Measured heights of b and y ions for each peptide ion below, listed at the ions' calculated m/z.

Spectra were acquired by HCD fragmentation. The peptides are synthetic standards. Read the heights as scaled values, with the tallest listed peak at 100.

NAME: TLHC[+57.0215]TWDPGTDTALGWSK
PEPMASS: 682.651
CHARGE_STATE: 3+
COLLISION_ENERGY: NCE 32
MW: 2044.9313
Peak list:
147.113,19% (y_1)
215.139,6% (b_2)
234.145,49% (y_2)
307.142,2% (b_5^2)
352.198,59% (b_3)
400.181,7% (b_6^2)
420.224,20% (y_3)
457.695,13% (b_7^2)
477.246,63% (y_4)
506.221,3% (b_8^2)
512.229,28% (b_4)
534.732,5% (b_9^2)
566.785,64% (y_11^2)
585.256,6% (b_10^2)
590.330,47% (y_5)
613.276,26% (b_5)
624.299,3% (y_12^2)
661.367,39% (y_6)
693.293,2% (b_12^2)
762.414,40% (y_7)
799.356,13% (b_6)
877.441,43% (y_8)
914.383,100% (b_7)
950.420,2% (b_17^2)
978.489,22% (y_9)
1035.510,34% (y_10)
1068.457,8% (b_9)
1132.563,26% (y_11)

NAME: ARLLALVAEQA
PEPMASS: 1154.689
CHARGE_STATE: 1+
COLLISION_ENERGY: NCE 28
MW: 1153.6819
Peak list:
228.146,6% (b_2)
341.230,15% (b_3)
454.314,7% (b_4)
517.262,9% (y_5)
525.351,10% (b_5)
638.435,12% (b_6)
737.503,23% (b_7)
808.540,14% (b_8)
937.583,89% (b_9)
1065.641,34% (b_10)
1083.652,100% (y_10)

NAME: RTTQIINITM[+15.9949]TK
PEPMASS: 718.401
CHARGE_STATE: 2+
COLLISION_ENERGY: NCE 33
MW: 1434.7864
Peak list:
147.113,41% (y_1)
248.160,64% (y_2)
357.219,18% (b_6^2)
395.196,31% (y_3)
414.240,23% (b_7^2)
470.782,10% (b_8^2)
487.262,18% (b_4)
496.244,31% (y_4)
521.306,15% (b_9^2)
600.346,62% (b_5)
609.328,5% (y_5)
713.430,74% (b_6)
723.371,13% (y_6)
827.473,100% (b_7)
940.557,56% (b_8)
1041.605,56% (b_9)
1188.641,15% (b_10)
1279.693,5% (y_11)
1289.688,10% (b_11)

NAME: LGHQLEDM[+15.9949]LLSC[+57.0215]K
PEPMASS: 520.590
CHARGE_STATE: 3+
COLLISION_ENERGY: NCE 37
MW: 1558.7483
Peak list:
147.113,26% (y_1)
171.113,2% (b_2)
307.143,52% (y_2)
308.172,28% (b_3)
339.682,2% (b_6^2)
394.175,100% (y_3)
397.196,15% (b_7^2)
436.230,34% (b_4)
470.713,2% (b_8^2)
507.260,76% (y_4)
549.314,17% (b_5)
620.344,38% (y_5)
678.357,11% (b_6)
793.384,29% (b_7)
882.406,2% (y_7)
940.419,18% (b_8)
1053.503,2% (b_9)

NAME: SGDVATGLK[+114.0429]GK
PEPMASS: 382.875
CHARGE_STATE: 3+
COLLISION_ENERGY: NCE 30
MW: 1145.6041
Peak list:
145.061,32% (b_2)
147.113,13% (y_1)
204.134,41% (y_2)
260.088,81% (b_3)
280.182,6% (y_4^2)
308.692,3% (y_5^2)
359.156,23% (b_4)
430.193,15% (b_5)
446.272,100% (y_3)
559.356,37% (y_4)
588.262,4% (b_7)
616.378,69% (y_5)
717.425,31% (y_6)
788.462,23% (y_7)

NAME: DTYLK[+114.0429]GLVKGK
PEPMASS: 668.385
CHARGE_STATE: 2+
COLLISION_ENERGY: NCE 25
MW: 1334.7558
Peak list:
147.113,7% (y_1)
204.134,53% (y_2)
217.082,11% (b_2)
332.229,45% (y_3)
380.145,39% (b_3)
422.274,6% (y_7^2)
431.298,22% (y_4)
478.816,28% (y_8^2)
493.229,21% (b_4)
544.382,7% (y_5)
560.348,100% (y_9^2)
595.332,2% (b_10^2)
601.403,91% (y_6)
610.872,74% (y_10^2)
735.367,28% (b_5)
792.389,5% (b_6)
843.541,70% (y_7)
905.473,15% (b_7)
956.625,35% (y_8)
1004.541,33% (b_8)
1119.688,15% (y_9)
1132.636,14% (b_9)
1189.658,9% (b_10)

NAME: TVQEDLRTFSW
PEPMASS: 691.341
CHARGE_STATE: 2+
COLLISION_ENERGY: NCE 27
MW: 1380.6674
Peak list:
201.123,52% (b_2)
205.097,64% (y_1)
292.129,74% (y_2)
329.182,23% (b_3)
439.198,4% (y_3)
458.225,6% (b_4)
472.246,4% (b_8^2)
540.245,4% (y_4)
573.251,10% (b_5)
591.283,39% (y_9^2)
696.346,25% (y_5)
809.430,35% (y_6)
842.437,13% (b_7)
924.457,40% (y_7)
943.484,10% (b_8)
1053.500,76% (y_8)
1090.553,35% (b_9)
1177.585,29% (b_10)
1181.559,100% (y_9)

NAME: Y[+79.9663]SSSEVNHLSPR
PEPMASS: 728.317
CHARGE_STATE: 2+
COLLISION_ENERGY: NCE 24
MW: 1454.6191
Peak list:
175.119,10% (y_1)
272.172,75% (y_2)
331.069,11% (b_2)
359.204,100% (y_3)
472.288,38% (y_4)
505.133,7% (b_4)
519.770,37% (y_9^2)
563.286,92% (y_10^2)
606.802,20% (y_11^2)
609.347,43% (y_5)
723.390,72% (y_6)
733.244,9% (b_6)
822.458,46% (y_7)
847.287,10% (b_7)
951.501,24% (y_8)
984.346,30% (b_8)
1038.533,12% (y_9)
1097.430,80% (b_9)
1184.462,37% (b_10)

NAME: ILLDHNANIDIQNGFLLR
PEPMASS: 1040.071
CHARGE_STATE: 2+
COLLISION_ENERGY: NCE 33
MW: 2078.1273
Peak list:
175.119,60% (y_1)
227.175,64% (b_2)
288.203,20% (y_2)
401.287,20% (y_3)
455.286,12% (b_4)
548.355,12% (y_4)
592.345,52% (b_5)
605.377,64% (y_5)
706.388,56% (b_6)
719.420,32% (y_6)
777.425,32% (b_7)
812.931,84% (y_14^2)
847.478,52% (y_7)
870.445,24% (y_15^2)
891.468,32% (b_8)
926.987,28% (y_16^2)
960.562,100% (y_8)
983.529,24% (y_17^2)
1004.552,24% (b_9)
1075.589,92% (y_9)
1119.579,40% (b_10)
1188.674,44% (y_10)
1232.663,16% (b_11)
1302.716,72% (y_11)
1360.722,12% (b_12)
1373.754,80% (y_12)
1487.797,84% (y_13)
1624.855,16% (y_14)
1739.882,12% (y_15)

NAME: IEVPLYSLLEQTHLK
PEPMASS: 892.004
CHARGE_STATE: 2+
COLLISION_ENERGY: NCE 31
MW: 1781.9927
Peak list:
147.113,5% (y_1)
243.134,100% (b_2)
260.197,5% (y_2)
342.202,11% (b_3)
397.256,11% (y_3)
439.255,4% (b_4)
498.303,9% (y_4)
534.806,2% (y_9^2)
552.339,2% (b_5)
616.338,15% (y_10^2)
626.362,11% (y_5)
672.880,4% (y_11^2)
715.403,2% (b_6)
721.406,63% (y_12^2)
755.405,23% (y_6)
770.940,11% (y_13^2)
835.462,1% (y_14^2)
868.489,31% (y_7)
915.519,1% (b_8)
981.573,18% (y_8)
1068.605,43% (y_9)
1231.668,48% (y_10)
1344.752,11% (y_11)
1441.805,59% (y_12)
1540.873,5% (y_13)

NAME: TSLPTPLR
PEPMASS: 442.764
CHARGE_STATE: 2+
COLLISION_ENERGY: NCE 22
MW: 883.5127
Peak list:
189.087,11% (b_2)
292.182,27% (y_5^2)
302.171,5% (b_3)
348.724,20% (y_6^2)
385.256,4% (y_3)
486.303,3% (y_4)
583.356,100% (y_5)
696.440,9% (y_6)
783.472,2% (y_7)

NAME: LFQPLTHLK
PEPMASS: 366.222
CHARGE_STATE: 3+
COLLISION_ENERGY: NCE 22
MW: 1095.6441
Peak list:
147.113,11% (y_1)
249.655,2% (y_4^2)
260.197,13% (y_2)
261.160,23% (b_2)
306.197,2% (y_5^2)
354.724,58% (y_6^2)
389.218,10% (b_3)
397.256,13% (y_3)
418.753,6% (y_7^2)
475.777,2% (b_8^2)
486.271,5% (b_4)
492.287,16% (y_8^2)
498.303,31% (y_4)
611.388,13% (y_5)
708.440,100% (y_6)

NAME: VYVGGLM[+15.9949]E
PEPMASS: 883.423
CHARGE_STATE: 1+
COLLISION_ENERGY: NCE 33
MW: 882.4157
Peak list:
263.139,38% (b_2)
295.096,100% (y_2)
362.207,3% (b_3)
408.180,17% (y_3)
419.229,2% (b_4)
465.201,7% (y_4)
476.250,6% (b_5)
522.223,18% (y_5)
589.334,7% (b_6)
621.291,16% (y_6)
736.370,2% (b_7)
784.355,2% (y_7)